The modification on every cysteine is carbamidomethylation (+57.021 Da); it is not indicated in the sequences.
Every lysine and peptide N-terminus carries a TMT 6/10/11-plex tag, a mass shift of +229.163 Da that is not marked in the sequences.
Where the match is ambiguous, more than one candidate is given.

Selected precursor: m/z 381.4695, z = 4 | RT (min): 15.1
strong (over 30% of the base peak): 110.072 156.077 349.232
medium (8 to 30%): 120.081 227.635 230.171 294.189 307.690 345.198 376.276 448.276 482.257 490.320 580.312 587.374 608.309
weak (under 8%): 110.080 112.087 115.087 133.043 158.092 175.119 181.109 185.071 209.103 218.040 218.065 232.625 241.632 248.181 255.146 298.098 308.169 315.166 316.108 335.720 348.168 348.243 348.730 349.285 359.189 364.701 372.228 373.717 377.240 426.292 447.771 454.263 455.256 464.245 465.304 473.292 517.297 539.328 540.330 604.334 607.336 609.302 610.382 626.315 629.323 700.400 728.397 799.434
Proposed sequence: DHFVAHPNK (prob. 99%)
Mods: only the fixed ones; Chemical formula: C64[13C]8H109N17[15N]2O17; Precursor error: +2.0 ppm; Matched intensity: 43%
Fragment assignments: 376.276 is y1; 490.320 is y2; 587.374 is y3; 294.189 is y3^2; 447.771 is y6^2; 345.198 is b1; 482.257 is b2; 241.632 is b2^2; 629.323 is b3; 315.166 is b3^2; 728.397 is b4; 364.701 is b4^2; 799.434 is b5; 473.292 is y2-NH3; 464.245 is b2-H2O; 232.625 is b2-H2O^2; 454.263 is a2; 700.400 is a4; 110.072 is immonium H; 120.081 is immonium F; 230.171 is tag ion

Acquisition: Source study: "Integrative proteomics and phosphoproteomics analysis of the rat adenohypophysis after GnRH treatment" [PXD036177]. The sample derives from Rattus norvegicus. Experimental condition: material: adenohypophysis; multiplexed conditions: negative control and GnRH (gonadorelin) treated. Proteolytic enzyme: trypsin. The instrument in this experiment was Q Exactive HF; ions were fragmented by HCD.